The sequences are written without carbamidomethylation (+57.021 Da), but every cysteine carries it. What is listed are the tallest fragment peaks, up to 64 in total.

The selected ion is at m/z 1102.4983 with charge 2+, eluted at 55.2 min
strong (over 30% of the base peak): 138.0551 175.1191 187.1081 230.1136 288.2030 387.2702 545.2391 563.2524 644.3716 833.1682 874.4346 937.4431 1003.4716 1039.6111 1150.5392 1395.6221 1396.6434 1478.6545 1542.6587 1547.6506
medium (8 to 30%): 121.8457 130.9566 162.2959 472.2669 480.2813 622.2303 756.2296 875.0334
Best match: SVTQM[+15.9949]VM[+15.9949]GSTFEDDQEVIR (firm)
Modified residues: oxidation on M5 and oxidation on M7; Formula: C90H146N24O36S2; Matched intensity: 53%; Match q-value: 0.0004; Protein: Cytochrome P450 20A1 (CYP20A1, Q6UW02); Protein positions: 175-193; Precursor neutral mass: 2202.982 Da; Stretches of unproven order: S1-V2, T3-M5, G8-T10, Q15-E16
Identified fragments: 175.12 -> y1 | 288.20 -> y2 | 387.27 -> y3 | 644.37 -> y5 | 874.43 -> y7 | 1003.47 -> y8 | 1150.54 -> y9 | 1395.62 -> y12 | 1542.66 -> y13 | 187.11 -> b2 | 563.25 -> b5 | 545.24 -> b5-H2O | 230.11 -> internal TQ

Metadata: The sample was sourced from Homo sapiens. Conditions of this sample: strain: VCaP; material: prostate cancer cell line. The proteins were cleaved with trypsin. Fragment spectra were generated by HCD and measured on Q Exactive Plus.